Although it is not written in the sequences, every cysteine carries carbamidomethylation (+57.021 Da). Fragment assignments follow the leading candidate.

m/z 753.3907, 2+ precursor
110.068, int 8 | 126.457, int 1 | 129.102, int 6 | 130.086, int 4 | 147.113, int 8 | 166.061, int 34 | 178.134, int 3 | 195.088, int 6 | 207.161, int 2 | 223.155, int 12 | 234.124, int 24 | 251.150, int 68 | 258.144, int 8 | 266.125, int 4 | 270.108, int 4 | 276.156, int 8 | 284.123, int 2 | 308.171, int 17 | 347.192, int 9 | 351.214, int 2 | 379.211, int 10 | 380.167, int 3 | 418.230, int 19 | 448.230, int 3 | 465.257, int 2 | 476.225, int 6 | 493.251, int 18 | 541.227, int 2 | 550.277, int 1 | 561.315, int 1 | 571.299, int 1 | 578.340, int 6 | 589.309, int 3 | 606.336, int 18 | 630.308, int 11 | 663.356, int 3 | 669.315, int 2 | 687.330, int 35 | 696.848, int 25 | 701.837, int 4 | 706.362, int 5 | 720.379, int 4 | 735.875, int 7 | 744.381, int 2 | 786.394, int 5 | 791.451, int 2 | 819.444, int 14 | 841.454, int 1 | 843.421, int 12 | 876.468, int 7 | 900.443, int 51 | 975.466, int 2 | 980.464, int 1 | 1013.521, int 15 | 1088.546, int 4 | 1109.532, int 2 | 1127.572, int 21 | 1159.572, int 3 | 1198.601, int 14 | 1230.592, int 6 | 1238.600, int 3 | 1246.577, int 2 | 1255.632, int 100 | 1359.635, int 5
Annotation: 147.113 [y(1) +K], 276.156 [y(2) +E], 347.192 [y(3) +A], 418.230 [y(4) +A], 630.308 [y(6) +PD], 687.330 [y(7) +G], 786.394 [y(8) +V], 843.421 [y(9) +G], 900.443 [y(10) +G], 1013.521 [y(11) +I], 1127.572 [y(12) +N], 1198.601 [y(13) +A], 1255.632 [y(14) +G], 696.848 [y(15)++ +H], 251.150 [b(2) +IH], 308.171 [b(3) +G], 379.211 [b(4) +A], 493.251 [b(5) +N], 606.336 [b(6) +I], 663.356 [b(7) +G], 720.379 [b(8) +G], 819.444 [b(9) +V], 876.468 [b(10) +G], 1088.546 [b(12) +PD], 129.102 [y(1)-H2O], 130.086 [y(1)-NH3], 258.144 [y(2)-H2O], 669.315 [y(7)-H2O], 1238.600 [y(14)-NH3], 476.225 [b(5)-NH3], 589.309 [b(6)-NH3], 223.155 [a(2)], 351.214 [a(4)], 465.257 [a(5)], 578.340 [a(6)], 791.451 [a(9)], 744.381 [precursor-H2O++], 195.088 [internal HG], 266.125 [internal HGA], 270.108 [internal GPD], 284.123 [internal PDA], 380.167 [internal HGAN]
Likeliest peptide: IHGANIGGVGPDAAEK
Confidence: very strong, 99%
Also possible: none found
Precursor mass error: +2.3 ppm
Intensity explained: 83%
Bonds covered: 14 of 15
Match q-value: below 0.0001
Neutral mass: 1504.767 Da

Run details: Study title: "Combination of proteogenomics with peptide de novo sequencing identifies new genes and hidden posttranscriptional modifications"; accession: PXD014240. The sample was obtained from Sordaria macrospora. Conditions of this sample: strain: R19027 (wild type); genotype: wild type; genome: PRJNA391581; material: mycelium; time: 7 days; medium: BMM liquid medium; method: trypsin digestion, pH 8. The enzyme used for digestion was trypsin.